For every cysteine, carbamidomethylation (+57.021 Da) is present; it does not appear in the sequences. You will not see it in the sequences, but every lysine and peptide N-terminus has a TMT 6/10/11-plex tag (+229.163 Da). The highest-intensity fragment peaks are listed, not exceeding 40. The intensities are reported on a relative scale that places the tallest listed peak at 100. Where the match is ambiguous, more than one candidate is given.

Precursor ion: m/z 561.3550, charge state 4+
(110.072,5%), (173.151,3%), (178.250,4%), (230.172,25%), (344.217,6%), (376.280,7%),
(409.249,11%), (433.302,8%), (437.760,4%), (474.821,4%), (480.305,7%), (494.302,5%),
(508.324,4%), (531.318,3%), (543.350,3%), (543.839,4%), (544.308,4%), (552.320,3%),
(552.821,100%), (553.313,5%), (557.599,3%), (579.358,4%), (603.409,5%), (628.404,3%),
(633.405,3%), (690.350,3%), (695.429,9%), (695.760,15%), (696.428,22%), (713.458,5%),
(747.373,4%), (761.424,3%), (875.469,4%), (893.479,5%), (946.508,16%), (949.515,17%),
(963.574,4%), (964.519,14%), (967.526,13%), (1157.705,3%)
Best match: DKDGIVAHNTKK
P(correct): 0.99
PTMs: only the fixed ones | Error: +13.0 ppm | Matched intensity: 23% | Cleavages seen: 8 of 11 | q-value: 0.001 | Protein's organism: Desulfitobacterium hafniense
Fragment matches: y1 (376.280); y4 2+ (474.821); y5 2+ (543.350); y7 2+ (628.404); y9 2+ (713.458); y11 3+ (633.405); b3 2+ (409.249); b4 2+ (437.760); b5 2+ (494.302); b6 2+ (543.839); b7 (1157.705); b7 2+ (579.358); imm(H) (110.072); cleaved tag (230.172)

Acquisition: Species: Desulfitobacterium hafniense DCB-2. Sample conditions: strain: DCB-2; material: cells; extract: OFF-Gel peptide fraction; fraction: 11. Protein digestion was performed with trypsin. Acquired on Orbitrap Fusion Lumos with HCD.